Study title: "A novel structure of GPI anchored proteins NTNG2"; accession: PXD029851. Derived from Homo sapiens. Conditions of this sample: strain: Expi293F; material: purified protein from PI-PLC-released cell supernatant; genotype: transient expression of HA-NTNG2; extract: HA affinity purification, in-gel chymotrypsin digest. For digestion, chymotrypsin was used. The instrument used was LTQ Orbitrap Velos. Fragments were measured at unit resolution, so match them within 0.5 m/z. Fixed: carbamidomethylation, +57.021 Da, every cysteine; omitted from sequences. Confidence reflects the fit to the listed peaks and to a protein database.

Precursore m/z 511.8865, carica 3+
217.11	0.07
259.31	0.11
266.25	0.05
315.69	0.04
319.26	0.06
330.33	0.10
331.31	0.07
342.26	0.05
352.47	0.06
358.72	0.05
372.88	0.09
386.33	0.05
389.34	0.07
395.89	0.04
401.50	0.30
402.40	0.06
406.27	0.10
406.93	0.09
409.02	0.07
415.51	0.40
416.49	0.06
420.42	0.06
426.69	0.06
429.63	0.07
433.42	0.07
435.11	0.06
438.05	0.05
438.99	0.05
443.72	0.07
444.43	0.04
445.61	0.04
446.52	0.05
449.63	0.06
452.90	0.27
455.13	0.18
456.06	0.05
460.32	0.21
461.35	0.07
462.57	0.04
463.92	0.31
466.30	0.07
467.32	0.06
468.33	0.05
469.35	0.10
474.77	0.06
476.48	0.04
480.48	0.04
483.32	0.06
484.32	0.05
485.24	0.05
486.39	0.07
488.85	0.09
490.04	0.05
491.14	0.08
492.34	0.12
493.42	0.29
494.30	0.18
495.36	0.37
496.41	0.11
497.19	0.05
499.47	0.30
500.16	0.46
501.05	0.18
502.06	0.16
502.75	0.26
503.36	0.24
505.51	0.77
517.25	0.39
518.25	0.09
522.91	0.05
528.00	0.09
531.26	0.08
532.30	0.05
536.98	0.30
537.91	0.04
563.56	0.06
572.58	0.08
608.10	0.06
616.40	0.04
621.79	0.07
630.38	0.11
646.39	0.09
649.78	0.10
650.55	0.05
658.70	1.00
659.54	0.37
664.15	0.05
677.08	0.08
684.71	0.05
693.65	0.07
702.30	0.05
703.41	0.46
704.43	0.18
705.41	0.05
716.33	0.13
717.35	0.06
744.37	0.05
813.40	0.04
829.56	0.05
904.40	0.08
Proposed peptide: AGPKCDDCLPTHY (99%)
Monoisotopic mass: 1532.6388 Da; Precursor error: -0.7 ppm; Backbone bonds with an ion: 6 of 12; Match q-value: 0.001; From protein: Netrin-G2 (NTNG2, Q96CW9); Organism: Homo sapiens; Observed mass: 1532.638 Da
Fragment annotation: y4²⁺ = 259.31, y2 = 319.26, b7²⁺ = 372.88, b8²⁺ = 452.90, y11³⁺ = 469.35, b9-H2O²⁺ or y4-NH3 = 500.16, y4 = 517.25, y4 M+1 = 518.25, y5 = 630.38, b12²⁺ = 677.08, y11²⁺ = 703.41, b7 = 744.37, b8 = 904.40